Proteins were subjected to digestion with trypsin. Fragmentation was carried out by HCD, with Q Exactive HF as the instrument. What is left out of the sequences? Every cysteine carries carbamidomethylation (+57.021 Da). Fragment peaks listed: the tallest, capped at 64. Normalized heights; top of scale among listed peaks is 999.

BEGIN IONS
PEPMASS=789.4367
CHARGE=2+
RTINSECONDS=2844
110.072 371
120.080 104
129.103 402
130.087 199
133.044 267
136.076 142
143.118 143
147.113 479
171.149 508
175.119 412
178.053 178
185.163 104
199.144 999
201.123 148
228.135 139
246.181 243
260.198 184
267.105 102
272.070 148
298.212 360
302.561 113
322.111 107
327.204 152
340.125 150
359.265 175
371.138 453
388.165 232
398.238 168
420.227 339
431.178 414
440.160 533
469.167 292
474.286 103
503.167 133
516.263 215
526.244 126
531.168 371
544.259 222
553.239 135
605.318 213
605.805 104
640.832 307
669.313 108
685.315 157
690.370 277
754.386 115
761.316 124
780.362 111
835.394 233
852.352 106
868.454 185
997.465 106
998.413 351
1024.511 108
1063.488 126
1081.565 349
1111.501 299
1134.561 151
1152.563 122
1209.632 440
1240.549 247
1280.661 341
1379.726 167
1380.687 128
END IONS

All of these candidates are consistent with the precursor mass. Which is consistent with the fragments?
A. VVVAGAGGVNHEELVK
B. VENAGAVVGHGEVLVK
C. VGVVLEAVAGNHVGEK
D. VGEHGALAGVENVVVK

Answer: A

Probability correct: 0.99
Interpreted peaks:
immonium H 110.072
y1-H2O 129.103
y1-NH3 130.087
y1 147.113
a2 171.149
b2 199.144
int(VAG) 228.135
y2 246.181
b3 298.212
int(VVAG) 327.204
y3 359.265
y12 2+ 605.318
y13 2+ 640.832
y14 2+ 690.370
y7 868.454
y10 1081.565
y12 1209.632
y13 1280.661
y14 1379.726